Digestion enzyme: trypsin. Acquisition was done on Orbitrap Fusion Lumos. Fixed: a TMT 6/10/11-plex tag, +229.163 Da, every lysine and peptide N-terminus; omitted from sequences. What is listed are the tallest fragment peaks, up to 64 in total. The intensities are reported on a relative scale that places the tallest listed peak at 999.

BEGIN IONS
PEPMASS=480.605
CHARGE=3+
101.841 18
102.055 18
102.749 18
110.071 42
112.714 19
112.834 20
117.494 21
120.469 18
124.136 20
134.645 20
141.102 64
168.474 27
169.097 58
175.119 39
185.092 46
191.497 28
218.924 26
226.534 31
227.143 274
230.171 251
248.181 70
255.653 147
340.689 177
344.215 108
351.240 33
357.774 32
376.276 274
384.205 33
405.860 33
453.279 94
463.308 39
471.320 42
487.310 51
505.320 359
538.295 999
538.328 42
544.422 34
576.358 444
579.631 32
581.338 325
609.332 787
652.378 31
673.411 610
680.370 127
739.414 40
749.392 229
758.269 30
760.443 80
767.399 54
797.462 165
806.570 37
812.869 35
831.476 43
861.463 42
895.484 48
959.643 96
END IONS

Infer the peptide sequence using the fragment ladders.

Precursor m/z 480.605 at 3+ works out to 1438.793 Da neutral mass.

In the y series, reading runs from the C-terminus and begins at water plus a proton (19.018):
y1 376.276: +357.258 = K(+229.16)
y2 505.320: +129.044 = E
y3 576.358: +71.038 = A
y4 673.411: +97.053 = P
y5 760.443: +87.032 = S
y6 831.476: +71.033 = A
Delta mass, final y ion to intact peptide (MH+): 608.32 = an open gap

The b ladder begins at 1.007 (a proton) and is read from the N-terminus:
b? 344.215: +343.208 = a gap consistent with N, or G + G, after taking off the terminal +229.16
b? 538.295: +194.080 = a gap, perhaps G + H
b? 609.332: +71.037 = A
b? 680.370: +71.038 = A
b? 767.399: +87.029 = S

Combined: [343.208][194.080]AASPAEK. These steps give only the mass of each gap.

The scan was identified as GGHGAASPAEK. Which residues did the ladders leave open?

- [+229.1629]-GG: calculated 343.206, observed 343.208
- HG: calculated 194.080, observed 194.080
Peptide mass: 1438.793 Da (calculated).

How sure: firm, 99%
What each peak is: {"y1+": 376.276, "y2+": 505.320, "y3+": 576.358, "y4+": 673.411, "y5+": 760.443, "y6+": 831.476, "b2+": 344.215, "b4+": 538.295, "b5+": 609.332, "b6+": 680.370, "b6++": 340.689, "b7+": 767.399, "b7++": 384.205, "y2-H2O+": 487.310, "b7-H2O+": 749.392, "a3+": 453.279, "a5+": 581.338, "a6+": 652.378, "internal PA-CO": 141.102, "internal PA": 169.097, "internal SP": 185.092, "immonium E": 102.055, "immonium H": 110.071, "intact tag": 230.171}